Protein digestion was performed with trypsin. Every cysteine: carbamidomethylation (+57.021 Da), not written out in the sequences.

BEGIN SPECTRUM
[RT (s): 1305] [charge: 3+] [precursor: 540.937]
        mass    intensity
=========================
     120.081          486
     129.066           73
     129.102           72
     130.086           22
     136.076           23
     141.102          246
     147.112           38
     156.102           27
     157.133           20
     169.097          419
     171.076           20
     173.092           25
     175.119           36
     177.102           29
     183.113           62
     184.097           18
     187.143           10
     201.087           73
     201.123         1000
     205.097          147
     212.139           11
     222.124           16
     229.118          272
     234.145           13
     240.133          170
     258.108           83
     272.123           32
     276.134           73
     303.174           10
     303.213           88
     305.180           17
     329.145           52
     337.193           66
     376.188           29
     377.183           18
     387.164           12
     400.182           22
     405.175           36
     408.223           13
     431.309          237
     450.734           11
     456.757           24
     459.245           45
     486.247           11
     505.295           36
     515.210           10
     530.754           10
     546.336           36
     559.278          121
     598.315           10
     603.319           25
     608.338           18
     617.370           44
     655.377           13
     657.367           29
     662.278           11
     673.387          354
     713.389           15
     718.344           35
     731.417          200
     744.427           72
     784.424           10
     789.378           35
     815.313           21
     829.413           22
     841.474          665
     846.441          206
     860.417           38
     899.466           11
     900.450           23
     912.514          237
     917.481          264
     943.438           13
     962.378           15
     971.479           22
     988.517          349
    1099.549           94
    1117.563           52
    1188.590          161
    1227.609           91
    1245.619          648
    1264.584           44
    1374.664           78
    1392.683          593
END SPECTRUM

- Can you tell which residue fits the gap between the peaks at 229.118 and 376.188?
  The observed gap, 147.070, agrees with the residue mass of phenylalanine (F), 147.068.

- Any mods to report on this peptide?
  Nope.

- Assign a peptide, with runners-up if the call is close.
  DLFGAEAADNADKRK [0.99]

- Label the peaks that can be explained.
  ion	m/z
imm. F	120.081
internal GA	129.066
y1-H2O	129.102
y1-NH3	130.086
y1	147.112
internal AE-CO	173.092
internal FG-CO	177.102
internal AE	201.087
a2	201.123
internal FG	205.097
b2	229.118
internal GAE	258.108
internal AEA	272.123
internal FGA	276.134
y2	303.213
internal GAEA	329.145
b3	376.188
internal FGAE	405.175
y3	431.309
y8-NH3++	450.734
y8++	459.245
y9-NH3++	486.247
y4	546.336
y10++	559.278
y5	617.370
y6	731.417
y7-NH3	829.413
y7	846.441
y8-H2O	899.466
y8-NH3	900.450
y8	917.481
y9-NH3	971.479
y9	988.517
y10-H2O	1099.549
y10	1117.563
y11	1188.590
y12-H2O	1227.609
y12	1245.619
y13-H2O	1374.664
y13	1392.683

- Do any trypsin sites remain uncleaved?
  2 left uncut: after K13 and R14.

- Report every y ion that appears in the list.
  y1, y2, y3, y4, y5, y6, y7, y8, y9, y10, y11, y12 and y13.

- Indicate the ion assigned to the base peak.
  Assignment for m/z 201.123: a2, i.e. the first 2 residues (DL), charge 1+, minus CO.